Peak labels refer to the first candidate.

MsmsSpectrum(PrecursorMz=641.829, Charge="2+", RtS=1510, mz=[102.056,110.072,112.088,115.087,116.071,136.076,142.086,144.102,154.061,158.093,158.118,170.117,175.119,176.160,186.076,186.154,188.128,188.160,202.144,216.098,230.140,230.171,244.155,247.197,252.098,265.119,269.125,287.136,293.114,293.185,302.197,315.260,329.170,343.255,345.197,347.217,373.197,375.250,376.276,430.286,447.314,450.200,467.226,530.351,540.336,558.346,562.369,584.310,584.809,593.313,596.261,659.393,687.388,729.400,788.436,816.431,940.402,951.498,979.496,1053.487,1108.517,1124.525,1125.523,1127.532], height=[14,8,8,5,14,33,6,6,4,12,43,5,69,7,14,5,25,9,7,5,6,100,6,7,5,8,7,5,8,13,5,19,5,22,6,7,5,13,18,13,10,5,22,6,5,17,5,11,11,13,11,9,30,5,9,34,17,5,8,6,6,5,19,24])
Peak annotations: {"imm(E)": 102.056, "imm(R-NH3)": 112.088, "imm(Y)": 136.076, "y1-NH3": 158.093, "y1": 175.119, "whole tag": 230.171, "y2-NH3": 287.136, "a1": 315.260, "b1": 343.255, "b2": 430.286, "y3-NH3": 450.200, "y3": 467.226, "a3": 530.351, "b3-H2O": 540.336, "b3": 558.346, "a4": 659.393, "b4": 687.388, "a5": 788.436, "b5": 816.431, "y7": 940.402, "a6": 951.498, "b6": 979.496}
What it could be:
1) [+229.1629]-LSQEEYER 99%
Mods: a TMT 6/10/11-plex tag on the N-terminus
Formula: C52[13C]4H88N13[15N]O20
Calculated monoisotopic mass: 1281.6404 Da
Intensity explained: 53%
Cleavages seen: 7 of 7
Protein: Transport and Golgi organization protein 1 homolog (Mia3, Q8BI84)
Species: Mus musculus
Order not shown by the fragments: none

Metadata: The sample derives from Mus musculus. Recorded for this sample: strain: C57BL/6 background; material: tibialis anterior muscle; health: mixed: healthy and Duchenne muscular dystrophy models; multiplexed genotypes: wild type, mdx, mdx52 (3 mice each); fraction: IEF fraction 36. Peptides were generated by digestion with trypsin. How were the spectra acquired? On Q Exactive, using HCD.